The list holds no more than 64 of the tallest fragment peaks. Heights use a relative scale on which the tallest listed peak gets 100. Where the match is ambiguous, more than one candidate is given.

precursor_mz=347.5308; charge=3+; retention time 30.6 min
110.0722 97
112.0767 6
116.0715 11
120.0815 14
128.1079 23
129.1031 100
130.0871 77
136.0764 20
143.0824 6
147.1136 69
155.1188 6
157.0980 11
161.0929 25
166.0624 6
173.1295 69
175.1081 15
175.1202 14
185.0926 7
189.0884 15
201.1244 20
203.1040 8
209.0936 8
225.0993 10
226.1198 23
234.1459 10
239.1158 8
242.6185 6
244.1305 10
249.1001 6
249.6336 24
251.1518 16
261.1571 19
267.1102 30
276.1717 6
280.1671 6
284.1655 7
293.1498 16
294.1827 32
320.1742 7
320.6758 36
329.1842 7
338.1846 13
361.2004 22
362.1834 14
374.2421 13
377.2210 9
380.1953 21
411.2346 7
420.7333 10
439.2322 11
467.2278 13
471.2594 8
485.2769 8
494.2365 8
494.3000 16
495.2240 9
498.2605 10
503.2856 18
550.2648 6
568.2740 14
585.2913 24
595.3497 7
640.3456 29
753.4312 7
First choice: VTSLHELNK (0.99)
PTMs: none | Monoisotopic mass: 1039.5662 Da | Error: +4.2 ppm | Measured neutral mass: 1039.571 Da | Residues whose order the peaks leave open: none
Identified fragments: 110.0722: imm(H), 129.1031: y1-H2O, 130.0871: y1-NH3, 147.1136: y1, 161.0929: int(TS-CO), 173.1295: a2, 189.0884: int(TS), 201.1244: b2, 239.1158: int(HE-CO), 244.1305: y2-NH3, 249.1001: int(HE-H2O), 251.1518: int(LH), 261.1571: y2, 267.1102: int(HE), 320.1742: int(SLH-H2O), 320.6758: y5(2+), 338.1846: int(SLH), 362.1834: int(LHE-H2O), 374.2421: y3, 377.2210: y6(2+), 380.1953: int(LHE), 420.7333: y7(2+), 439.2322: int(TSLH), 467.2278: int(SLHE), 471.2594: y8(2+), 485.2769: y4-H2O, 494.2365: int(HELN), 503.2856: y4, 640.3456: y5, 753.4312: y6

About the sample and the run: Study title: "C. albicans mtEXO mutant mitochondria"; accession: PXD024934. The sample analysed here came from Candida albicans. Sample details: material: isolated mitochondria; extract: FASP trypsin digest. Proteins were cut into peptides with trypsin. Spectra were recorded on LTQ Orbitrap Elite using HCD fragmentation.